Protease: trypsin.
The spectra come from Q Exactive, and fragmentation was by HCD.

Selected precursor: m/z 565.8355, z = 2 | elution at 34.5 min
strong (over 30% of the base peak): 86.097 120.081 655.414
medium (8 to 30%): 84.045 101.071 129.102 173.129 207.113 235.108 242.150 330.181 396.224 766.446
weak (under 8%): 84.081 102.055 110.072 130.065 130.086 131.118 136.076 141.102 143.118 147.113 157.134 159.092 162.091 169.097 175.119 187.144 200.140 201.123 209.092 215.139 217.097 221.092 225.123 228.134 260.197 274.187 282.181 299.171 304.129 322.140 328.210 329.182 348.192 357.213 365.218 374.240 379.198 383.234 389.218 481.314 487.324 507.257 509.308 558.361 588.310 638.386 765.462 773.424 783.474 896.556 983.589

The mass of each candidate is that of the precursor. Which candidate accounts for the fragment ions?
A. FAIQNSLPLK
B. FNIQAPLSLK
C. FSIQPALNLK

Option C: FSIQPALNLK.

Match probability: 0.99
Annotation: 147.113 y1, 260.197 y2, 374.240 y3, 487.324 y4, 558.361 y5, 655.414 y6, 328.210 y6²⁺, 783.474 y7, 896.556 y8, 983.589 y9, 235.108 b2, 348.192 b3, 129.102 y1-H2O, 130.086 y1-NH3, 357.213 y3-NH3, 638.386 y6-NH3, 766.446 y7-NH3, 217.097 b2-H2O, 330.181 b3-H2O, 207.113 a2, 141.102 internal PA-CO, 169.097 internal PA, 173.129 internal SI-CO, 200.140 internal LN-CO, 201.123 internal SI, 228.134 internal LN, 242.150 internal IQ, 282.181 internal PAL, 299.171 internal ALN, 329.182 internal SIQ, 396.224 internal PALN, 509.308 internal PALNL, 84.045 Imm-Q-NH3, 84.081 Imm-K-NH3, 86.097 Imm-L/I, 101.071 Imm-Q, 120.081 Imm-F